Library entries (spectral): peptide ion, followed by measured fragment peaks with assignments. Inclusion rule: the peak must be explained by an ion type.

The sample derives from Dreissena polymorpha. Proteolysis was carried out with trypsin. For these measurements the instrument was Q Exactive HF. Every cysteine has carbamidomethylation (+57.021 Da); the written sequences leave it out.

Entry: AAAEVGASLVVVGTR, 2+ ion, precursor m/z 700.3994
[102.055, 6] (immonium E)
[115.087, 10] (a2)
[143.081, 33] (b2)
[175.119, 20] (y1)
[183.113, 6] (int(SL-H2O))
[201.087, 30] (int(AE))
[201.123, 6] (int(SL))
[214.119, 30] (b3)
[216.099, 12] (int(GAS))
[272.124, 9] (int(AAE))
[300.156, 8] (int(AEV))
[315.166, 12] (a4)
[333.189, 9] (y3)
[343.161, 25] (b4)
[432.255, 11] (y4)
[531.323, 11] (y5)
[630.393, 16] (y6)
[743.477, 10] (y7)
[830.511, 29] (y8)
[901.546, 17] (y9)
[958.567, 100] (y10)
[1057.635, 36] (y11)
ID confidence: 99%

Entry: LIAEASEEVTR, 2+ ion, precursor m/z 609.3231
[86.097, 96] (immonium L/I)
[102.055, 4] (immonium E)
[173.092, 8] (int(AE-CO))
[175.119, 11] (y1)
[185.128, 5] (int(IA))
[199.180, 93] (a2)
[201.086, 11] (int(AE))
[227.175, 34] (b2)
[272.123, 5] (int(AEA))
[276.165, 3] (y2)
[298.212, 8] (b3)
[314.170, 4] (int(IAE))
[375.235, 5] (y3)
[504.279, 10] (y4)
[633.317, 7] (y5)
[702.348, 4] (y6-H2O)
[720.351, 24] (y6)
[791.389, 34] (y7)
[920.431, 25] (y8)
[973.454, 3] (y9-H2O)
[974.463, 4] (y9-H2O iso1)
[991.468, 100] (y9)
[1104.552, 4] (y10)
ID confidence: 99%

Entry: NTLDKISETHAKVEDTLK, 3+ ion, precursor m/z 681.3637
[147.113, 100] (y1)
[173.128, 24] (int(IS-CO))
[188.102, 54] (a2)
[198.087, 33] (b2-H2O)
[201.123, 25] (int(IS))
[216.098, 78] (b2)
[260.196, 27] (y2)
[311.171, 20] (b3-H2O)
[361.243, 38] (y3)
[476.270, 21] (y4)
[520.790, 19] (y9++)
[605.312, 21] (y5)
[679.348, 46] (y12++)
[704.383, 38] (y6)
[735.891, 49] (y13++)
[799.938, 28] (y14++)
[832.474, 50] (y7)
[857.456, 43] (y15++)
[903.512, 55] (y8)
[913.994, 25] (y16++)
[1357.695, 27] (y12)
ID confidence: 99%

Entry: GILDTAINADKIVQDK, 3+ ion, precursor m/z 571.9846
[129.102, 36] (y1-H2O)
[130.086, 6] (y1-NH3)
[143.118, 100] (a2)
[147.113, 19] (y1)
[157.133, 14] (int(AI-CO))
[171.113, 28] (b2)
[185.128, 13] (int(AI))
[199.072, 10] (int(DT-H2O))
[201.123, 38] (int(LD-CO))
[217.081, 5] (int(DT))
[229.118, 19] (int(LD))
[262.143, 15] (y2)
[270.109, 19] (int(DTA-H2O))
[288.118, 14] (int(DTA))
[312.154, 6] (int(LDT-H2O))
[330.165, 15] (int(LDT))
[390.198, 5] (y3)
[489.264, 16] (y4)
[515.783, 6] (y9++)
[602.345, 6] (y5)
[607.843, 5] (y11++)
[658.360, 15] (y12++)
[715.875, 6] (y13++)
[730.445, 12] (y6)
[845.467, 10] (y7)
[916.503, 16] (y8)
[1030.552, 29] (y9)
[1143.627, 13] (y10)
ID confidence: 99%

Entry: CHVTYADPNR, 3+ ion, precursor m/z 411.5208
[88.040, 11] (immonium D)
[110.072, 17] (immonium H)
[136.076, 62] (immonium Y)
[175.119, 31] (y1)
[187.072, 3] (int(AD))
[193.611, 26] (y3++)
[212.104, 6] (int(PN))
[237.135, 5] (int(HV))
[272.135, 8] (y2-NH3)
[289.163, 9] (y2)
[298.097, 34] (b2)
[368.203, 3] (y3-H2O)
[369.184, 10] (y3-NH3)
[386.214, 100] (y3)
[397.164, 19] (b3)
[480.199, 17] (b4-H2O)
[498.213, 19] (b4)
[501.242, 10] (y4)
[572.280, 6] (y5)
[643.267, 11] (b5-H2O)
[661.276, 7] (b5)
ID confidence: 99%